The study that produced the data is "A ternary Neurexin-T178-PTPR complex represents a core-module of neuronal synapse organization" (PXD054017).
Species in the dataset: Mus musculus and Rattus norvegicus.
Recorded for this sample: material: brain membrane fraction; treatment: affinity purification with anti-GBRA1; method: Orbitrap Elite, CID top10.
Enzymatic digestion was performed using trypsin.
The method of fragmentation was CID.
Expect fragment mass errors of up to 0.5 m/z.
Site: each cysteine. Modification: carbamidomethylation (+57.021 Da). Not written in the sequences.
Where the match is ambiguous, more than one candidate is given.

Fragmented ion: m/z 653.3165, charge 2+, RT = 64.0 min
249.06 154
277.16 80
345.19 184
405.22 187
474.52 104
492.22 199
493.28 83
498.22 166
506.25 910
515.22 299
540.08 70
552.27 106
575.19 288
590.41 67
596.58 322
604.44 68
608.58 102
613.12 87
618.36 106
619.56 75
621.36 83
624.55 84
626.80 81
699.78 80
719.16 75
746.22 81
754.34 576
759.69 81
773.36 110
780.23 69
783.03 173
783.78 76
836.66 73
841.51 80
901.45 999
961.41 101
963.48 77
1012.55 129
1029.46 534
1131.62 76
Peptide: LYQFDFM[Oxidation]GLR, probability 0.99
Formula: C61H88N14O16S | Calculated monoisotopic mass: 1304.6223 Da | Mass error: -3.0 ppm | Bond coverage: 7 of 9 | Neutral mass: 1304.618 Da
Peak identities: a2 (249.06) | b2 (277.16) | y3 (345.19) | b3 (405.22) | y4 (492.22) | y4 isotope (493.28) | y8-H2O++ (506.25) | y8++ (515.22) | b4 (552.27) | y9++ (596.58) | y5-H2O (621.36) | y6 (754.34) | y7 (901.45) | b7 (961.41) | y8 (1029.46) | b9 (1131.62)